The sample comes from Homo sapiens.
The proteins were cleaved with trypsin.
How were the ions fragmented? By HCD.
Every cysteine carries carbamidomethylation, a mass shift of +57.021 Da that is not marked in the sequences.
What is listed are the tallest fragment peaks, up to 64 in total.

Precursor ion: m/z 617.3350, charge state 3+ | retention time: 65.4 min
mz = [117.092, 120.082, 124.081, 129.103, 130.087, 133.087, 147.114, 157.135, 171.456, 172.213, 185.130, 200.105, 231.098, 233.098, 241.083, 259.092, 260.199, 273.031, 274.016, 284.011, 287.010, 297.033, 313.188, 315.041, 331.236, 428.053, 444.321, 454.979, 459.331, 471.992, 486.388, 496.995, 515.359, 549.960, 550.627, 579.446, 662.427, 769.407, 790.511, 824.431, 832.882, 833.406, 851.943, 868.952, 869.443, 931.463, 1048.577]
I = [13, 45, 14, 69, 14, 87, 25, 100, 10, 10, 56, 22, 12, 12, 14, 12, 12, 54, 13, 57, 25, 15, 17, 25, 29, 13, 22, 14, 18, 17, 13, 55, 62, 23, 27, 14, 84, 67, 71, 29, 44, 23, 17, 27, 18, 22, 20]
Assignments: y1 +K = 147.114, y2 +L = 260.199, y3 +A = 331.236, y4 +L = 444.321, y5 +A = 515.359, y6 +F = 662.427, y9 +EEQ = 1048.577, b8 = 931.463, y1-18 = 129.103, y1-17 = 130.087, internal-IAQ = 313.188, Imm-F = 120.082
Putative peptide: KIAQMTEEEQFALALK (very strong)
Modifications: none | Precursor error: +9.5 ppm | Intensity explained: 29% | Bond coverage: 8 of 15 | Species: Homo sapiens